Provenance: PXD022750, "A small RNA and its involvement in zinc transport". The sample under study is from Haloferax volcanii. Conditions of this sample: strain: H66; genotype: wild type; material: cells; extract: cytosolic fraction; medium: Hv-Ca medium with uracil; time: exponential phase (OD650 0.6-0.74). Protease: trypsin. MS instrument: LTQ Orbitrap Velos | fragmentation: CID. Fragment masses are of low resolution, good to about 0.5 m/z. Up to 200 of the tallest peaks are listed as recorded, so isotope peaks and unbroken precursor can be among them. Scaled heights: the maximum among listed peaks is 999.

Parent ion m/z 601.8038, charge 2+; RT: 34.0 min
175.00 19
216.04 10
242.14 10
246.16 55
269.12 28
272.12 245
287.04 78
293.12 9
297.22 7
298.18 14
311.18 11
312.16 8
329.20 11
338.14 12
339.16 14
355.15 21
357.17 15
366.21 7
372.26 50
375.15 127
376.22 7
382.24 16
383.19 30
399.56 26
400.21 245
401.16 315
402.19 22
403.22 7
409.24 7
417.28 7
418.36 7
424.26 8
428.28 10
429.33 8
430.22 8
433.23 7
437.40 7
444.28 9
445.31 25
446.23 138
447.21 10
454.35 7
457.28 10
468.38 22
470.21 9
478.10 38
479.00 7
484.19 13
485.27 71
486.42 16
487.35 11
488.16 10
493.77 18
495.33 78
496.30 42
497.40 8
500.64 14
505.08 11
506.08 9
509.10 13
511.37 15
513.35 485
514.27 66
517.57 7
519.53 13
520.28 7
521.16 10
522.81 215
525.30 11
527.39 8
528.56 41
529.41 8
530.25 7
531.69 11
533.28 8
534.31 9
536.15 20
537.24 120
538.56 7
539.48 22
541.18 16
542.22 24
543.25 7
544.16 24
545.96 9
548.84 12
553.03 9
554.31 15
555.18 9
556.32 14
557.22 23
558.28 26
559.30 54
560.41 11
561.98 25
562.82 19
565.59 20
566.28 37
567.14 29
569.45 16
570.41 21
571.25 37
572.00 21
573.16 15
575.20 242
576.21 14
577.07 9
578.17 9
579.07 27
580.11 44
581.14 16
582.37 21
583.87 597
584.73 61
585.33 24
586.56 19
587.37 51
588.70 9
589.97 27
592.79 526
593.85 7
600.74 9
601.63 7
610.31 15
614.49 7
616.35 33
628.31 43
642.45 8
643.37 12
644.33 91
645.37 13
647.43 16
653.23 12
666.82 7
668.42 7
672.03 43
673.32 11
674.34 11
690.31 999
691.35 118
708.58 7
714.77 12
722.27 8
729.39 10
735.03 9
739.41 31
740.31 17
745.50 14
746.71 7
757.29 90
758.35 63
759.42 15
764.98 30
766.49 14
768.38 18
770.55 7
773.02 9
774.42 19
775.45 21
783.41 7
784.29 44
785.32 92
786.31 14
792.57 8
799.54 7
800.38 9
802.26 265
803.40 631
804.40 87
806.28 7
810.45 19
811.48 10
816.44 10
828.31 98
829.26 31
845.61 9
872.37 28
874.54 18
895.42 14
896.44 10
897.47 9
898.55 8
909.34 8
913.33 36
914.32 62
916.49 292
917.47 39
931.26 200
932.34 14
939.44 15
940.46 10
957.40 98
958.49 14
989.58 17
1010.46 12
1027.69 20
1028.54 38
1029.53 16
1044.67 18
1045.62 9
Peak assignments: 690.31: y6; 803.40: y7; 592.79: parent-H2O++; 513.35: b5; 916.49: y8; 400.21: b4; 575.20: y5; 522.81: y9++; 446.23: y4; 375.15: y3; 691.35: y6 M+1; 957.40: b9; 828.31: b8; 785.32: y7-H2O; 757.29: b7; 804.40: y7 M+1; 287.04: b3; 495.33: b5-H2O; 485.27: a5; 514.27: b5 M+1; 246.16: y2; 372.26: a4; 628.31: b6; 917.47: y8 M+1; 1028.54: b10; 566.28: y10++; 829.26: b8 M+1; 739.41: b7-H2O; 383.19: b4-NH3; 269.12: b3-H2O; 740.31: b7-H2O M+1; 1029.53: b10 M+1; 786.31: y7-H2O M+1; 576.21: y5 M+1; 958.49: b9 M+1; 447.21: y4 M+1; 376.22: y3 M+1
Best match: ASQLIDEAEAR
Estimated probability: 99%
Lower-ranked matches: n/a
PTMs: none; Monoisotopic mass: 1201.5939 Da; Mass error: -0.7 ppm; Explained intensity: 55%; Bond coverage: 10 of 10; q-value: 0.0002; From protein: TrmB family transcriptional regulator (JK351_09045, A0A8T5CBI9); Neutral mass: 1201.593 Da; Order not fixed by the main ion series: none